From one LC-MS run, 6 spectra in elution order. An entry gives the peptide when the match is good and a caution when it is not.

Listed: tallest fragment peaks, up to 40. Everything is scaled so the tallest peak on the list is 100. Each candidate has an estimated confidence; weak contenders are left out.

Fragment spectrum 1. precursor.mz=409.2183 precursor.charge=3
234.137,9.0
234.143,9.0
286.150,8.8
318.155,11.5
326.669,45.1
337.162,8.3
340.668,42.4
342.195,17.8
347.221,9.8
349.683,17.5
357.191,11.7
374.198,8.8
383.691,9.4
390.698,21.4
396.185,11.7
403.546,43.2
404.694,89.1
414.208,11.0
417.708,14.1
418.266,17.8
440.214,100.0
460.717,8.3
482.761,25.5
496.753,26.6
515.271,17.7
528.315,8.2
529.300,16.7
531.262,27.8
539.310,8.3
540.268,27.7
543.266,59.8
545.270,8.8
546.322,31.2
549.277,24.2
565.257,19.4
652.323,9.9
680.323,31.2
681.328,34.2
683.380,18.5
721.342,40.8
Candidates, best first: {"REAWHQALSK": "99%"}
Peaks accounted for: y_2 at 234.143; b_2 at 286.150; internal HQA at 337.162; b_5 2+ at 340.668; y_6 2+ at 342.195; b_3 at 357.191; b_6-NH3 2+ at 396.185; precursor-NH3 3+ at 403.546; b_6 2+ at 404.694; y_4 at 418.266; b_7 2+ at 440.214; b_8 2+ at 496.753; a_4 at 515.271; y_5-H2O at 528.315; y_5-NH3 at 529.300; b_9-H2O 2+ at 531.262; b_9 2+ at 540.268; b_4 at 543.266; y_5 at 546.322; b_5 at 680.323; y_6 at 683.380

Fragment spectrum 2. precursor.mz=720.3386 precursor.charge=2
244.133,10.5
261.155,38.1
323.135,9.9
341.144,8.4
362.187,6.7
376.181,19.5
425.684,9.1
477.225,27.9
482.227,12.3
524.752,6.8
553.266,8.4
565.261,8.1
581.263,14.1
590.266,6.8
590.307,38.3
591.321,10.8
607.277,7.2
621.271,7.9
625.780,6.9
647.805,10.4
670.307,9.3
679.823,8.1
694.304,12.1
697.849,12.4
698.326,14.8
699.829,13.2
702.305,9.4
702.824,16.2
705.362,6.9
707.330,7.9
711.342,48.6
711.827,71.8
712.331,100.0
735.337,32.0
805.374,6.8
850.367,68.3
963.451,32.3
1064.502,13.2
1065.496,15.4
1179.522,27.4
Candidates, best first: {"TGYREQDLTDNK": "99%"}
Peaks accounted for: y_2-NH3 at 244.133; y_2 at 261.155; y_3 at 376.181; b_7 2+ at 425.684; y_4 at 477.225; b_8 2+ at 482.227; b_10-H2O 2+ at 581.263; b_10 2+ at 590.266; y_5 at 590.307; b_5 at 607.277; precursor-H2O 2+ at 711.342; precursor-NH3 2+ at 711.827; precursor-NH3 2+ M+1 at 712.331; b_6 at 735.337; b_7 at 850.367; b_8 at 963.451; b_9 at 1064.502; b_9 M+1 at 1065.496; b_10 at 1179.522

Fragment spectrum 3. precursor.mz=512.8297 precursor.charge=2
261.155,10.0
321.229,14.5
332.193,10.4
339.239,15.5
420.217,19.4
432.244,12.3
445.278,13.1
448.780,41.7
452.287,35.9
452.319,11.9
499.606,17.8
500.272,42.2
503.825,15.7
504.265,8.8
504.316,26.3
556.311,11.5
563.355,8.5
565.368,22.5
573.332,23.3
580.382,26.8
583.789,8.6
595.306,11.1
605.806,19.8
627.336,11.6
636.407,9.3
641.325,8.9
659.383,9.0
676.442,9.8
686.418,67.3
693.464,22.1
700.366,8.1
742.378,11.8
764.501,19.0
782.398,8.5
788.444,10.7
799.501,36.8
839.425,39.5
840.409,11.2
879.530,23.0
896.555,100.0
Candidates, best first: {"KPILQIANK": "99%"}
Peaks accounted for: y_2 at 261.155; b_3-H2O at 321.229; y_3 at 332.193; b_3 at 339.239; y_4 at 445.278; y_8 2+ at 448.780; internal PILQ at 452.287; b_4 at 452.319; precursor-H2O 2+ at 503.825; precursor-NH3 2+ at 504.316; y_5-NH3 at 556.311; b_5-NH3 at 563.355; internal PILQI at 565.368; y_5 at 573.332; b_5 at 580.382; internal PILQIA at 636.407; b_6-NH3 at 676.442; y_6 at 686.418; b_6 at 693.464; b_7 at 764.501; y_7 at 799.501; y_8-NH3 at 879.530; y_8 at 896.555

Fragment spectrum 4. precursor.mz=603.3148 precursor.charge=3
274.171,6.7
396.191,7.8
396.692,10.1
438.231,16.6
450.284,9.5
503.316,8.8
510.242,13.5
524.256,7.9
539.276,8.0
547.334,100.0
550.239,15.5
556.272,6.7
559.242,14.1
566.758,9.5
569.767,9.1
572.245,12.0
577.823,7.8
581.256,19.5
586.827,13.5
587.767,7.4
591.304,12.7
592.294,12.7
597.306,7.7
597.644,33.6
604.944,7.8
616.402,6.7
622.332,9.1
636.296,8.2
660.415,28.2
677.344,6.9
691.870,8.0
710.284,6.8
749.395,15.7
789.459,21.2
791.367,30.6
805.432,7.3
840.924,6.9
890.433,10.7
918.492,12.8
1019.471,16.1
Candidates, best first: {"KANNTFDVEELPFRK": "90%"}
Peaks accounted for: y_4 2+ at 274.171; b_7 2+ at 396.191; y_3 at 450.284; b_9 2+ at 510.242; y_4 at 547.334; precursor-H2O 3+ at 597.306; precursor-NH3 3+ at 597.644; y_5 at 660.415; y_6 at 789.459; b_7 at 791.367; b_8 at 890.433; y_7 at 918.492; b_9 at 1019.471

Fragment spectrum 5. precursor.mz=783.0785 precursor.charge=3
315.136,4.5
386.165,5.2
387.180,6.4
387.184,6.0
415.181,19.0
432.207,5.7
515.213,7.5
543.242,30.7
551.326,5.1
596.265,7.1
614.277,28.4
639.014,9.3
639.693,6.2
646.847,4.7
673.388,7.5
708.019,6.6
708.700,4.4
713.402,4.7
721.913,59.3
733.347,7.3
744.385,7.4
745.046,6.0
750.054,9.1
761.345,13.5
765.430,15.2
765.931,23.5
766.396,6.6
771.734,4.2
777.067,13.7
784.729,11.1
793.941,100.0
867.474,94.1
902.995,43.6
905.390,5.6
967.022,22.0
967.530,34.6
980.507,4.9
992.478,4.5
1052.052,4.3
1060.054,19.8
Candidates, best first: {"VEGEQAFGSPPFYLRPGINLR": "90%"}
Peaks accounted for: internal GEQA at 386.165; a_4 at 387.184; b_4 at 415.181; b_5 at 543.242; y_9 2+ at 551.326; b_6-H2O at 596.265; b_6 at 614.277; y_11 2+ at 673.388; y_12-NH3 2+ at 713.402; y_12 2+ at 721.913; a_7 at 733.347; y_20 3+ at 750.054; b_7 at 761.345; y_13 2+ at 765.430; y_13 2+ M+1 at 765.931; precursor-H2O 3+ at 777.067; y_14 2+ at 793.941; y_15 2+ at 867.474; y_16 2+ at 902.995; b_9 at 905.390; y_17 2+ at 967.022; y_17 2+ M+1 at 967.530; y_19 2+ at 1060.054

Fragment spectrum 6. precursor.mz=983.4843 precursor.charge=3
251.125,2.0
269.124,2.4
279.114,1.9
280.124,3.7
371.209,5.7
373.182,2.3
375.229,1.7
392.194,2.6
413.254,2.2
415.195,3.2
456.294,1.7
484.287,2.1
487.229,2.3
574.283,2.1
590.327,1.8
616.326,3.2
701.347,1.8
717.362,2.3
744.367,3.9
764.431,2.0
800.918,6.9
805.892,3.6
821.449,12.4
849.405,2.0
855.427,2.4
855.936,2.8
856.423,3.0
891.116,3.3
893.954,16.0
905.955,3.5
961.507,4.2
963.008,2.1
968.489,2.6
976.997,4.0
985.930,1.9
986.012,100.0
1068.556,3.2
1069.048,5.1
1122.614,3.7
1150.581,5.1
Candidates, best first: {"MFLEEYDVIVVGAGHAGSEAAAAAANLGSK": "60%"}
Peaks accounted for: a_2 at 251.125; b_2 at 279.114; b_3 at 392.194; y_19 2+ at 805.892; y_20 2+ at 855.427; y_20 2+ M+1 at 855.936; y_22 2+ at 961.507; y_24 2+ at 1068.556

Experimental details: The biological source of the sample is Flavobacterium sp. F52. Whole-cell proteomics of Flavobacterium strains grown on xyloglucan versus glucose as sole carbon source to identify the machinery for xyloglucan utilisation. Triplicate cultures were compared by label-free quantification, revealing an induced polysaccharide utilisation locus (XyGUL). Sample conditions: strain: DSM2064 (UW101); material: whole cells; medium: minimal A medium with xyloglucan. The digestion used trypsin. MS instrument: Orbitrap Fusion.